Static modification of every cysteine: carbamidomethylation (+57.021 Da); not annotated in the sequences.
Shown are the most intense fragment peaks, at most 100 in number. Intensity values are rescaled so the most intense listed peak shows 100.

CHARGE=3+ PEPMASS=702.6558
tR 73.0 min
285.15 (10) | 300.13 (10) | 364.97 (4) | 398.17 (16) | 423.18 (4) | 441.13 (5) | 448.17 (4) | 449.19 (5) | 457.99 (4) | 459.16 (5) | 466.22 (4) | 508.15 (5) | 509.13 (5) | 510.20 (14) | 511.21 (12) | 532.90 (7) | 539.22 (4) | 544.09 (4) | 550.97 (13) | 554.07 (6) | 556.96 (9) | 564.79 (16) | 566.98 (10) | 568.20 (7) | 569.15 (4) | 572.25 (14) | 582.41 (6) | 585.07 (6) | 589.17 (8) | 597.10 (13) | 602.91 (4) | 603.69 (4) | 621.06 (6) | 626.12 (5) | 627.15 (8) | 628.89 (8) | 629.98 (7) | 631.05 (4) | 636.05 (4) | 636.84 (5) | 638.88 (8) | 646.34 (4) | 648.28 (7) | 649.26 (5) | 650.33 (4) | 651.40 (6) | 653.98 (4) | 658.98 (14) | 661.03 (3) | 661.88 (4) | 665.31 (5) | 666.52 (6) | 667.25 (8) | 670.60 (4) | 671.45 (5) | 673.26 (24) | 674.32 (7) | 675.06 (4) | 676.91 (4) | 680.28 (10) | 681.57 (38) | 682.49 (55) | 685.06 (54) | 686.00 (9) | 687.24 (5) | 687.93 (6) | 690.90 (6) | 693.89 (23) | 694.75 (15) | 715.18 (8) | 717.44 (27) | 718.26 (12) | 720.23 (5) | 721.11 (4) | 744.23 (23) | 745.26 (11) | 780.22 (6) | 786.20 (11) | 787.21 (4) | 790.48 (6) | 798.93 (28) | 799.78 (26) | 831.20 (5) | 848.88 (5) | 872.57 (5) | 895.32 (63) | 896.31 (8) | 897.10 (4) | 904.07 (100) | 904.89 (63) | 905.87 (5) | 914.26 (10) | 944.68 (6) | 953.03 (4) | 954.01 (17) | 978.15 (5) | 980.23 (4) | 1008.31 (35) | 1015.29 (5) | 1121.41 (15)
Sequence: AEVPLYASM(ox)LTQAM(ox)DYDR
Match probability: 99%
PTMs: oxidation on M9 and oxidation on M14 | Calculated monoisotopic mass: 2104.9445 Da | Mass error: +0.5 ppm | Cleavages seen: 9 of 17 | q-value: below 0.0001 | Order taken from the database: A1-V3, P4-L5, S8-M9, M14-R18
Annotated peaks: 300.13 -> b3+; 510.20 -> b5+; 564.79 -> y9++; 597.10 -> b11++; 673.26 -> b6+; 674.32 -> b6+ iso1; 681.57 -> y11++; 715.18 -> y5+; 717.44 -> y12++; 744.23 -> b7+; 745.26 -> b7+ iso1; 786.20 -> y6+; 787.21 -> y6+ iso1; 798.93 -> y13++; 904.07 -> y15++; 914.26 -> y7+; 1015.29 -> y8+

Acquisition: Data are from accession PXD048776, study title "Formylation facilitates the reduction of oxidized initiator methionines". The sample was sourced from Escherichia coli. Conditions of this sample: method: C18 nanoLC, Orbitrap Fusion Lumos, positive mode, DDA CID. The peptides come from proteins digested with trypsin. For these spectra the fragmentation method was CID. Fragment tolerance: 0.5 m/z.